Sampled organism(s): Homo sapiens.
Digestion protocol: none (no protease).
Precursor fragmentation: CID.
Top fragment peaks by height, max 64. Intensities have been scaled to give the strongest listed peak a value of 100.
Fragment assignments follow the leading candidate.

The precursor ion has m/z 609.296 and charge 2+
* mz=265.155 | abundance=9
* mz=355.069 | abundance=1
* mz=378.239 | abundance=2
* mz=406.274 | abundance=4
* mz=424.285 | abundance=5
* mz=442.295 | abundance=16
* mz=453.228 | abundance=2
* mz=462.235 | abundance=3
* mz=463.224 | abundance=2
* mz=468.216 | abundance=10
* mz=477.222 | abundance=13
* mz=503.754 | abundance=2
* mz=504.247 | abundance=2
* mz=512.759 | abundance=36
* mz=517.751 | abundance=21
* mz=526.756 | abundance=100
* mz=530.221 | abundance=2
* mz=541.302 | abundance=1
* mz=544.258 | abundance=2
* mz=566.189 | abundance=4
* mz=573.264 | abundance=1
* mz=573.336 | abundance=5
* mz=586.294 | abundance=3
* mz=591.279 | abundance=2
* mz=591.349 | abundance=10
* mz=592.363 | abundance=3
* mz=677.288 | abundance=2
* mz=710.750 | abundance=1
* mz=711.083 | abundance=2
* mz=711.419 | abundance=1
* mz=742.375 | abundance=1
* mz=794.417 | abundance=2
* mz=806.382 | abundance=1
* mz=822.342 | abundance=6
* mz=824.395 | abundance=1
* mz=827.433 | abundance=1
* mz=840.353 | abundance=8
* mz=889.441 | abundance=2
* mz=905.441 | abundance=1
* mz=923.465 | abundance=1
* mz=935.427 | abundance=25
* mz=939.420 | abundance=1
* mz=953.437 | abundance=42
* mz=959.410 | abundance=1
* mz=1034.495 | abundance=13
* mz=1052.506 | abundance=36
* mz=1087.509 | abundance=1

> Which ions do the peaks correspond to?
y2 +VF (265.155) | y3 +L (378.239) | y4 +Y (541.302) | b4 (530.221) | b5 +F (677.288) | b6 +Y (840.353) | b7 +L (953.437) | b7++ (477.222) | b8 +V (1052.506) | b8++ (526.756) | b6-H2O (822.342) | b7-H2O (935.427) | b7-H2O++ (468.216) | b8-H2O (1034.495) | b8-H2O++ (517.751)

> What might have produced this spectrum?
EEDRFYLVF
Confidence: 99%
Other possibilities: none

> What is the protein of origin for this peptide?
MAP kinase-interacting serine/threonine-protein kinase 2 (MKNK2, Q9HBH9), residues 151 to 159.

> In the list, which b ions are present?
b4, b5, b6, b7 and b8.